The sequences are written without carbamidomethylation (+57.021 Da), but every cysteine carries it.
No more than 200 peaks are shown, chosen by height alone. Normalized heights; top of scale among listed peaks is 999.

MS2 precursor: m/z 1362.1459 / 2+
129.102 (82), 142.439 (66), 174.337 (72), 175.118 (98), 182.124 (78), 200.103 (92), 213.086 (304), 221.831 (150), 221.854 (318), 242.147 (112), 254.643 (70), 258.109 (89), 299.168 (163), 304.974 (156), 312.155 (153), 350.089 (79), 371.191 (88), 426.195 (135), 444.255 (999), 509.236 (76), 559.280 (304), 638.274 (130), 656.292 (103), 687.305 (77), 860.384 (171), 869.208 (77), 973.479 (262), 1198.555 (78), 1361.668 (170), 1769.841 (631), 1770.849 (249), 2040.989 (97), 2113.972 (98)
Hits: {"QAVPDVNTEPSQNEQIIWDDPTAR": 0.90}
Error: -2.3 ppm
Matched intensity: 70%
Order not shown by the fragments: Q1-A2, P4-V6, N7-E9, P10-I16, W18-D19, P21-A23
Fragment ions:
  444.26 y4
  1769.84 y15
  213.09 int PD
  559.28 y5
  973.48 y8
  1770.85 y15 isotope
  860.38 y7
  299.17 b3
  312.16 int VPD
  426.20 int PDVN
  242.15 int QI
  656.29 y6-18
  175.12 y1
  2113.97 y18
  200.10 b2
  258.11 int EQ
  371.19 int EQI

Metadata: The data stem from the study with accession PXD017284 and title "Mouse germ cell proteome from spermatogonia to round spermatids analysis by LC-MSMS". Material from Mus musculus was analysed. The protease here was trypsin. Setup: Q Exactive HF, HCD.